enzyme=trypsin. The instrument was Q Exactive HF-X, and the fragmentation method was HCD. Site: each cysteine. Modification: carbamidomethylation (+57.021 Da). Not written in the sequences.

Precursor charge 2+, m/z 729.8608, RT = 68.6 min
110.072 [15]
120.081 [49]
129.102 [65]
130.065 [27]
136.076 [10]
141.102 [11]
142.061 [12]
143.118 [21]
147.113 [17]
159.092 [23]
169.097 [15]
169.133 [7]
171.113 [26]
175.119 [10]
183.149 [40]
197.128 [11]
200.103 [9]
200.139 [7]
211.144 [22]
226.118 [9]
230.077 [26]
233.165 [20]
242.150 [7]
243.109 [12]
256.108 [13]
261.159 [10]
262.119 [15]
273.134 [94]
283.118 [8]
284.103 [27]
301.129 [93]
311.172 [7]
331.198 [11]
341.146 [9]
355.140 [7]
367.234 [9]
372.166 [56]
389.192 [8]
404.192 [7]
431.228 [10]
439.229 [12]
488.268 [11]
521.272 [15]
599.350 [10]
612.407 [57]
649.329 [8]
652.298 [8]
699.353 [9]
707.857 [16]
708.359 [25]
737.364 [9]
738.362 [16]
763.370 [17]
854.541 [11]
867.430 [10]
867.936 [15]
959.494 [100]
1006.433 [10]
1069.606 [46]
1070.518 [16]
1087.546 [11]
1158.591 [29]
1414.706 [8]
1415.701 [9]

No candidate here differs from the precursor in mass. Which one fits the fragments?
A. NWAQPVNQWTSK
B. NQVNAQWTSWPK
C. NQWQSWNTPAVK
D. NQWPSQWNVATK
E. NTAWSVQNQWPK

Selected: A, NWAQPVNQWTSK. Matches among the b and y ions: 9 for A, 2 for B, 2 for C, 2 for D and 1 for E.

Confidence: 99%
Fragment assignments: y1-H2O at 129.102; y1 at 147.113; W immonium at 159.092; a2 at 273.134; b2-H2O at 283.118; b2-NH3 at 284.103; b2 at 301.129; internal PVN at 311.172; b3-NH3 at 355.140; b3 at 372.166; internal QPVN at 439.229; y4 at 521.272; y5 at 649.329; y6 at 763.370; y8 at 959.494; y9-NH3 at 1070.518; y9 at 1087.546; y10 at 1158.591